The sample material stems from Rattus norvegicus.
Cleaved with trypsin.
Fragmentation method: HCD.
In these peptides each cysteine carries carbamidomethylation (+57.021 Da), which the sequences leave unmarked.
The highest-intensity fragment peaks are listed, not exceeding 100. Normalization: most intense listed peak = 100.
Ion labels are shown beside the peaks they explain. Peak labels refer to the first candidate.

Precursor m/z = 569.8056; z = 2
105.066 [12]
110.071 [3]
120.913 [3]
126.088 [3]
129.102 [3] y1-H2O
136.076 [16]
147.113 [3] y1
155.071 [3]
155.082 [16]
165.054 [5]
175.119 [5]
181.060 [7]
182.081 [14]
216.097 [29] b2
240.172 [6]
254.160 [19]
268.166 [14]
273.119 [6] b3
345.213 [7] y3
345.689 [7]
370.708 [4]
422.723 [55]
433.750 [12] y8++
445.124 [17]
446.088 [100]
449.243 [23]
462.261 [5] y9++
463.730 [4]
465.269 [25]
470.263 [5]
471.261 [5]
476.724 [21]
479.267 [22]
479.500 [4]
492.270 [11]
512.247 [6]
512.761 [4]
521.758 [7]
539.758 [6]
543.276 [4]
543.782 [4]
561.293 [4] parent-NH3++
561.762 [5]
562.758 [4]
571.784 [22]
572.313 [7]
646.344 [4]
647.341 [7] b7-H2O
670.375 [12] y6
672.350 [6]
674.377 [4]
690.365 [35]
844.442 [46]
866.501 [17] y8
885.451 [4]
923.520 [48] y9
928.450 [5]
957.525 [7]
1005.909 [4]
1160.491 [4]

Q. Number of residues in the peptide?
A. Residues: 11.

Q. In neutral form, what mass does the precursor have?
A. 1137.597 Da, obtained as 2 × (m/z − 1.00728).

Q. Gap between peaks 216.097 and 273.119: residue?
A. The step is 57.022; glycine (G) has residue mass 57.021 and matches it.

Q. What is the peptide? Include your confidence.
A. SQGPVVPEPTK, very likely, 85%

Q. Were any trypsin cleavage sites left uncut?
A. No.

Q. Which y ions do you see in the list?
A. y1, y3, y6, y8 and y9.